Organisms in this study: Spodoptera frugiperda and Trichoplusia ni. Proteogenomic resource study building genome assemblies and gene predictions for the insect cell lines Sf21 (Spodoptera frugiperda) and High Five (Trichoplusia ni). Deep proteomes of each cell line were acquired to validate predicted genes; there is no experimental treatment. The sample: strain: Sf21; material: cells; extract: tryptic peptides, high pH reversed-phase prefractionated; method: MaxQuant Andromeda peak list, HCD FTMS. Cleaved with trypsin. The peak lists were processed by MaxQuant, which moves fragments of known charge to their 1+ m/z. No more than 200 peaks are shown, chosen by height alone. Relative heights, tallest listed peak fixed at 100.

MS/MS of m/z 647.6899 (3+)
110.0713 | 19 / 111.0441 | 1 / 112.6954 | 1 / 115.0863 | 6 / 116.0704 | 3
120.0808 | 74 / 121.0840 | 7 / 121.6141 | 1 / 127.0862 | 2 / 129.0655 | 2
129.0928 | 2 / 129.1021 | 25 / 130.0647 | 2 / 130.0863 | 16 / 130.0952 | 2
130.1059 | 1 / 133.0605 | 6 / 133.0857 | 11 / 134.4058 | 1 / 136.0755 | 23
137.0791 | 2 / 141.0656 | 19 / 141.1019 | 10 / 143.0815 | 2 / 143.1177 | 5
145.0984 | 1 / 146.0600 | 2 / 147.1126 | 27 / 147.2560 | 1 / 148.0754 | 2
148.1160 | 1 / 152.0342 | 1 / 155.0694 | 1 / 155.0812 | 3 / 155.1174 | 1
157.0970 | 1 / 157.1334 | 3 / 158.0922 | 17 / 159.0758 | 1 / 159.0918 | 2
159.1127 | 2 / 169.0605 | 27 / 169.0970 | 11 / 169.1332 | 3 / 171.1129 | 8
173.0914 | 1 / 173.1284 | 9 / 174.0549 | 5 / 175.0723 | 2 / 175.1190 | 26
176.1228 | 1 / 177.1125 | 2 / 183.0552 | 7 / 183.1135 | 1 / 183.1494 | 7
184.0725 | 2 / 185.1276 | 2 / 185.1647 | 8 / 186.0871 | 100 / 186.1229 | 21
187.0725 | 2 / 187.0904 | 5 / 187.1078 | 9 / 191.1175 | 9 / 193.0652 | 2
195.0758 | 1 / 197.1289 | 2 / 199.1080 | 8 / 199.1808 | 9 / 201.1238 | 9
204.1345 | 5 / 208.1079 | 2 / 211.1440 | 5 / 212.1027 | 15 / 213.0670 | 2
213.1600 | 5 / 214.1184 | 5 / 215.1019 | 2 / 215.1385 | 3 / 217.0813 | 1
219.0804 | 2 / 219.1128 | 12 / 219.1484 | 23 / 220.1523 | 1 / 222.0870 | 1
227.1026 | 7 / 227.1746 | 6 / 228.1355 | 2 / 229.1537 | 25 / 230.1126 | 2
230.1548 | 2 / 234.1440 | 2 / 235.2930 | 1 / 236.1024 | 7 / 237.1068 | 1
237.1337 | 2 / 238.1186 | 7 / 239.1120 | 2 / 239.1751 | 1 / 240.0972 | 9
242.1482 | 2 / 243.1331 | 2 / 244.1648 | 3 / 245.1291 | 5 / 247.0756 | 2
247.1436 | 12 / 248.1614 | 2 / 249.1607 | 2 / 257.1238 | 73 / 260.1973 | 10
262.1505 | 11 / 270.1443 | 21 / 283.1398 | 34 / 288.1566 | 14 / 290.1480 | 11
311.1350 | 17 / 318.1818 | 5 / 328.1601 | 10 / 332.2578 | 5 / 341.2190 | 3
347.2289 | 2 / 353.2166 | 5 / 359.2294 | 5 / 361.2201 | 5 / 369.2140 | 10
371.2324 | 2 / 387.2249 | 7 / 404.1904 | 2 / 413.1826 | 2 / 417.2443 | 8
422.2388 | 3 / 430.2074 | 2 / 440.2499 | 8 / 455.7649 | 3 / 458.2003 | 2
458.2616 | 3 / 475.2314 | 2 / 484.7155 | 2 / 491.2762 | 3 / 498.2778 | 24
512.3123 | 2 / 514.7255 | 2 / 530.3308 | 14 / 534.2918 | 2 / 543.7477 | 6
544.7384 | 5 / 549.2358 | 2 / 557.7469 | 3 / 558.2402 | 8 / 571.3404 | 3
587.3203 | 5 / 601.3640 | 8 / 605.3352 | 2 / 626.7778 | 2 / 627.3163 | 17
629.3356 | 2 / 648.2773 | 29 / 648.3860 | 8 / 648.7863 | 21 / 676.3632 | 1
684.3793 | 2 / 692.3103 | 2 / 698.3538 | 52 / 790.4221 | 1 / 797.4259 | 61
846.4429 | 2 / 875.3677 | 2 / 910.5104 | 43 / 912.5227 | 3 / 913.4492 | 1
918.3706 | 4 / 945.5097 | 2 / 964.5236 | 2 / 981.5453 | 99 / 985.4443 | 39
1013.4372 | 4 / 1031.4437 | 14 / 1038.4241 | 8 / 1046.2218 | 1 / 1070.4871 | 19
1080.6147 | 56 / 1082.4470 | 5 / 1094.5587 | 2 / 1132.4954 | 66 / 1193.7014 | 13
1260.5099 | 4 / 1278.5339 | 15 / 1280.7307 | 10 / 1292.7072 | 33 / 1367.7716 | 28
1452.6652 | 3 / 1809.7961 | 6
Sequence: ANAAFVSSLVALVAEHVSR, probability 0.99
PTMs: none; Monoisotopic mass: 1940.0480 Da; Mass error: -0.0 ppm; Share of listed intensity explained: 55%; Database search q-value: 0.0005; Measured neutral mass: 1940.048 Da; Order not fixed by the main ion series: A1-N2
Peak labels: 175.12 y1; 262.15 y2; 361.22 y3; 498.28 y4; 627.32 y5; 698.35 y6; 797.43 y7; 910.51 y8; 981.55 y9; 491.28 y9(2+); 1080.61 y10; 1193.70 y11; 1280.73 y12; 1367.77 y13; 684.38 y13(2+); 186.09 b2; 257.12 b3; 328.16 b4; 475.23 b5; 964.52 y9-NH3; 169.06 b2-NH3; 239.11 b3-H2O; 240.10 b3-NH3; 311.14 b4-NH3; 458.20 b5-NH3; 158.09 a2; 115.09 internal-AA-CO; 143.08 internal-AA; 143.12 internal-VA-CO; 157.13 internal-AL-CO; 159.11 internal-VS-CO; 169.10 internal-VS-H2O; 171.11 internal-VA; 173.13 internal-SL-CO; 175.07 internal-SS; 183.11 internal-SL-H2O; 185.13 internal-AL; 185.16 internal-LV-CO; 187.11 internal-VS; 191.12 internal-AF-CO; 201.12 internal-SL; 213.16 internal-LV; 219.11 internal-AF; 219.15 internal-FV-CO; 237.13 internal-HV; 247.14 internal-FV; 270.14 internal-SSL-H2O; 288.16 internal-SSL; 290.15 internal-AAF; 318.18 internal-AFV; 387.22 internal-VSSL; 404.19 internal-NAAF; 110.07 immonium H; 120.08 immonium F; 121.08 immonium F M+1; 176.12 y1 M+1; 187.09 b2 M+1; 220.15 internal-FV-CO M+1